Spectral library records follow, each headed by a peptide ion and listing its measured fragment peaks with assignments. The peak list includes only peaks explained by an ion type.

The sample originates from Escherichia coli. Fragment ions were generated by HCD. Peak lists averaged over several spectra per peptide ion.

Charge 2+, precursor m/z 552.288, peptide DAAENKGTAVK
{84.08, 53} immonium K-NH3
{129.10, 100} y1-H2O
{130.09, 42} y1-NH3
{147.11, 70} y1
{159.08, 62} a2
{187.07, 82} b2
{246.18, 15} y2
{258.11, 28} b3
{459.26, 28} y9++
{475.29, 19} y5
{717.42, 21} y7
{846.47, 21} y8
{917.50, 20} y9
Posterior probability: 99%

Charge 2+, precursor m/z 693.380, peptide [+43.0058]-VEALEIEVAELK
{102.06, 8} immonium E
{115.09, 56} a1
{129.10, 9} y1-H2O
{130.09, 7} y1-NH3
{143.08, 65} b1
{147.11, 14} y1
{157.13, 5} AL-CO internal
{185.13, 7} AL internal
{201.09, 12} EA internal
{201.12, 8} EV-CO internal
{215.14, 6} LE-CO internal
{229.12, 14} EV internal
{243.13, 15} LE internal
{260.20, 23} y2
{272.12, 100} b2
{300.16, 16} EVA internal
{314.17, 14} EAL internal
{315.17, 5} a3
{371.23, 13} y3-H2O
{372.18, 6} EIE internal
{389.24, 16} y3
{413.24, 6} IEVA internal
{429.20, 6} EVAE internal
{443.21, 11} EALE internal
{460.28, 21} y4
{559.34, 21} y5
{688.39, 27} y6
{801.47, 40} y7
{930.51, 54} y8
{1043.59, 27} y9
{1114.64, 20} y10
{1243.67, 12} y11
Posterior probability: 99%

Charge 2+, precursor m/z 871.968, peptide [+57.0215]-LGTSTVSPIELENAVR
{143.12, 87} a1
{175.12, 16} y1
{228.14, 52} b2
{301.19, 7} a3
{311.17, 10} b3-H2O
{329.18, 26} b3
{398.21, 17} b4-H2O
{459.27, 13} y4
{499.26, 39} b5-H2O
{598.33, 9} b6-H2O
{685.35, 9} b7-H2O
{701.40, 8} y6
{1040.58, 80} y9
{1127.61, 100} y10
{1226.68, 31} y11
{1227.67, 12} y11 isotope
{1327.72, 14} y12
{1397.72, 7} y13-NH3
{1414.74, 12} y13
{1515.80, 10} y14
{1572.85, 8} y15
Posterior probability: 99%

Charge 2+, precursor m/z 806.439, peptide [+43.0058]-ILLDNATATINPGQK
{129.10, 86} a1
{147.11, 13} y1
{155.08, 20} PG internal
{173.09, 7} AT internal
{242.19, 100} a2
{270.18, 55} b2
{283.14, 10} PGQ internal
{383.27, 8} b3
{429.25, 54} y4
{543.29, 22} y5
{683.38, 14} b6
{757.43, 10} y7
{828.47, 11} y8
{929.51, 18} y9
{1000.54, 10} y10
{1229.62, 11} y12
{1342.70, 16} y13
Posterior probability: 99%